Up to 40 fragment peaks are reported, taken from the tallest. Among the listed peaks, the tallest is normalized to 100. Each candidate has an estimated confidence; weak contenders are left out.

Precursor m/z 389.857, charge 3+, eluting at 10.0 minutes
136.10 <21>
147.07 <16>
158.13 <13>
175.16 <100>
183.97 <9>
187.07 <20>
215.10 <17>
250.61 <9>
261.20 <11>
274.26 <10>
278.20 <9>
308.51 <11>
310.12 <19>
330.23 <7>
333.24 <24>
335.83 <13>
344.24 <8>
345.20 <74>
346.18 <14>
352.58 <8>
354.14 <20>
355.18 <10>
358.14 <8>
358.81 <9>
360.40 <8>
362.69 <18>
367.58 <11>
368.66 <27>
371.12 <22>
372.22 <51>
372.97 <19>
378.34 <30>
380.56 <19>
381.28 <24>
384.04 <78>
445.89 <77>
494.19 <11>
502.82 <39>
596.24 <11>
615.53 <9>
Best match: YNM(ox)KPTGNAR
Assignment confidence: 0.98
Modified residues: oxidation on M3
Chemical formula: C48H78N16O16S
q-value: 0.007
Source protein: TldD protein (SAMN02745229_01034, A0A1M5WJA1)
Residues: 328-337
Order taken from the database: P5-A9
Annotated peaks:
136.10 <21> <immonium Y>
147.07 <16> <unassigned>
158.13 <13> <y1-NH3>
175.16 <100> <y1>
183.97 <9> <unassigned>
187.07 <20> <unassigned>
215.10 <17> <unassigned>
250.61 <9> <unassigned>
261.20 <11> <unassigned>
274.26 <10> <unassigned>
278.20 <9> <b2>
308.51 <11> <y6++>
310.12 <19> <unassigned>
330.23 <7> <unassigned>
333.24 <24> <unassigned>
335.83 <13> <unassigned>
344.24 <8> <unassigned>
345.20 <74> <unassigned>
346.18 <14> <unassigned>
352.58 <8> <unassigned>
354.14 <20> <unassigned>
355.18 <10> <unassigned>
358.14 <8> <unassigned>
358.81 <9> <unassigned>
360.40 <8> <unassigned>
362.69 <18> <unassigned>
367.58 <11> <unassigned>
368.66 <27> <unassigned>
371.12 <22> <unassigned>
372.22 <51> <y7++>
372.97 <19> <unassigned>
378.34 <30> <unassigned>
380.56 <19> <unassigned>
381.28 <24> <unassigned>
384.04 <78> <parent-H2O+++>
445.89 <77> <y8++>
494.19 <11> <unassigned>
502.82 <39> <y9++>
596.24 <11> <unassigned>
615.53 <9> <unassigned>

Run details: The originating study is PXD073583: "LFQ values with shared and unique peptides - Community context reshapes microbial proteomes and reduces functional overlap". Sample conditions: medium: YCFA medium. Proteins were digested with trypsin. Acquired with CID fragmentation. Expect fragment mass errors of up to 0.5 m/z.